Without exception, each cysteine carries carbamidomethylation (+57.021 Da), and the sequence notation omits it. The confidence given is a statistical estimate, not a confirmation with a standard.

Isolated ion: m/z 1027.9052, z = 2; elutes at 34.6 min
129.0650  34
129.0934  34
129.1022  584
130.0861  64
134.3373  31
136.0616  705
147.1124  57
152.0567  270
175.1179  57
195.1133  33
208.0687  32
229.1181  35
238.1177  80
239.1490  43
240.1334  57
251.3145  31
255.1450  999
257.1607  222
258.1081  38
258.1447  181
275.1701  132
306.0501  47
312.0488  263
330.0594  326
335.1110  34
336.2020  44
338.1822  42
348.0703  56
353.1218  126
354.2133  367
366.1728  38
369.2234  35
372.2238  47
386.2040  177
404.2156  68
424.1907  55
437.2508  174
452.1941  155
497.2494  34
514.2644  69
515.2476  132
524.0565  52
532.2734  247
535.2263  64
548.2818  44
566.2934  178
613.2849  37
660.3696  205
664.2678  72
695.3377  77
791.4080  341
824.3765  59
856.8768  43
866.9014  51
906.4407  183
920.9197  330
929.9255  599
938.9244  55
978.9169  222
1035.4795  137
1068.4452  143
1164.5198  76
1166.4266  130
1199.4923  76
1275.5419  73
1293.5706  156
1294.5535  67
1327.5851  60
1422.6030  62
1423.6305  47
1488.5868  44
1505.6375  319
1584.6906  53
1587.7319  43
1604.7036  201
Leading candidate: S[+79.9663]GKVT[+79.9663]EEEEDMKQEQK (0.99)
Mods: phosphorylation on S1 and phosphorylation on T5
Formula: C76H129N21O39P2S
Theoretical neutral mass: 2053.7952 Da
Error: +0.3 ppm
Cleavages seen: 13 of 15
Source protein: HIRA-interacting protein 3 (Hirip3, Q8BLH7)
Residues: 163-178
Organism: Mus musculus
Order taken from the database: S1-K3
Fragment annotation: y1 = 147.1124; y2 = 275.1701; y3 = 404.2156; y4 = 532.2734; y5 = 660.3696; y6 = 791.4080; y7 = 906.4407; y8 = 1035.4795; y9 = 1164.5198; y10 = 1293.5706; y11 = 1422.6030; b3 = 353.1218; b4 = 452.1941; y1-H2O = 129.1022; y1-NH3 = 130.0861; y2-H2O = 257.1607; y2-NH3 = 258.1447; y3-H2O = 386.2040; y4-H2O = 514.2644; y4-NH3 = 515.2476; y10-H2O = 1275.5419; y12-H3PO4 = 1505.6375; y13-H3PO4 = 1604.7036; y14-H3PO4++ = 866.9014; b3-H3PO4 = 255.1450; b3-H2O = 335.1110; b4-H3PO4 = 354.2133; b5-H3PO4 = 535.2263; b6-H3PO4 = 664.2678; b10-H3PO4 = 1166.4266; precursor-H3PO4++ = 978.9169; internal QE = 258.1081

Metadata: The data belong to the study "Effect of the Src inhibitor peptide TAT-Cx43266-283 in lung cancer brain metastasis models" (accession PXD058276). Sample origin: Mus musculus. Recorded for this sample: extract: phosphopeptides (titanium dioxide enrichment). For digestion, trypsin was used. Data were collected on Q Exactive.